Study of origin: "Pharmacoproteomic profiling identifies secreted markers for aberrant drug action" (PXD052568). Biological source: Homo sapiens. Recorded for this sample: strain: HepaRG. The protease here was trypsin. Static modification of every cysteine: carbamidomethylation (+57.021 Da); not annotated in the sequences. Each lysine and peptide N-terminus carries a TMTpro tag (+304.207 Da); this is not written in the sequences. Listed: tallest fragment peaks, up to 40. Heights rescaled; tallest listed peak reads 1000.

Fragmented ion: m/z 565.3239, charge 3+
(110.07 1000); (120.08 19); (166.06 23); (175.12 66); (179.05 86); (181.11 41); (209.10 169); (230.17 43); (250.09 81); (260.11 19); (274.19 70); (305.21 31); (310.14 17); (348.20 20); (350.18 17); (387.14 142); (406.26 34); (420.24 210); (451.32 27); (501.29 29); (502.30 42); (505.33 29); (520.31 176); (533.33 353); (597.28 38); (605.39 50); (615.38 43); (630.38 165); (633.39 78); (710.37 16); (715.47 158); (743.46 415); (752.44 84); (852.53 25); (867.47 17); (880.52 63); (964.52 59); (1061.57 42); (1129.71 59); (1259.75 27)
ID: TNLPPDHLVEVR
Chance of being right: 0.99
Alternatives: nothing close
PTMs: only the fixed ones
Elemental formula: C69[13C]7H125N19[15N]2O22
Monoisotopic mass: 1692.9484 Da
Error: +0.9 ppm
Bonds covered: 10 of 11
Taxon: Homo sapiens
Precursor neutral mass: 1692.950 Da
Marked peaks:
110.07 → imm(H)
175.12 → y1
274.19 → y2
305.21 → cleaved tag
310.14 → internal PPD
406.26 → b1
502.30 → y4
520.31 → b2
605.39 → a3
615.38 → y5
633.39 → b3
752.44 → y6
867.47 → y7
964.52 → y8
1061.57 → y9